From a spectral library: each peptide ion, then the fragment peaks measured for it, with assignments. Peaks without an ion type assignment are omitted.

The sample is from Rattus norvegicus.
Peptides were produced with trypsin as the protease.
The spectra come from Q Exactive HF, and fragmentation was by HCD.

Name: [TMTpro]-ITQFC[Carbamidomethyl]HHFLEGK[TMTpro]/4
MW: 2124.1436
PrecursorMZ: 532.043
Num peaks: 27
120.081 100 imm. F
226.163 8 y1²⁺
247.130 8 int. HH-CO
257.139 8 int. HF-CO
275.125 8 int. HH
285.134 10 int. HF
298.096 9 int. C[Carbamidomethyl]H
305.214 35 tag ion
390.303 21 a1
418.298 55 b1
435.155 6 int. C[Carbamidomethyl]HH
445.165 7 int. FC[Carbamidomethyl]H
451.319 18 y1
501.335 17 b2-H2O
508.341 41 y2
519.346 18 b2
546.285 9 b6²⁺
582.224 6 int. FC[Carbamidomethyl]HH
614.814 10 b7²⁺
619.373 8 y3-H2O
637.384 22 y3
647.404 20 b3
750.468 9 y4
794.473 13 b4
897.536 6 y5
954.503 16 b5
1091.562 9 b6
Confidence: 99%

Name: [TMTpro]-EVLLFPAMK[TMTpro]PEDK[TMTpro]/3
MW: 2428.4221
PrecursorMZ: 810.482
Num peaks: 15
120.081 50 imm. F
169.097 10 int. PA
305.214 74 tag ion
406.262 23 a1
434.257 72 b1
451.320 100 y1
505.331 12 a2
533.326 69 b2
566.347 13 y2
618.416 10 a3
646.410 79 b3
732.440 18 int. PAMK[TMTpro]
759.494 67 b4
792.443 53 y4
906.563 26 b5
Confidence: 99%

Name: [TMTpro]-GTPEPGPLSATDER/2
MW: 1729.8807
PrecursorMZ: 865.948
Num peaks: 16
175.119 34 y1
287.135 7 y2-NH3
304.161 100 y2
305.214 12 tag ion
362.236 30 b1
365.218 8 int. PGPL
435.289 18 a2
463.283 34 b2
661.384 10 a4
678.305 8 y6
689.379 30 b4
843.453 8 b6
888.442 6 y8
1025.492 5 y10-NH3
1042.516 57 y10
1268.611 25 y12
Confidence: 99%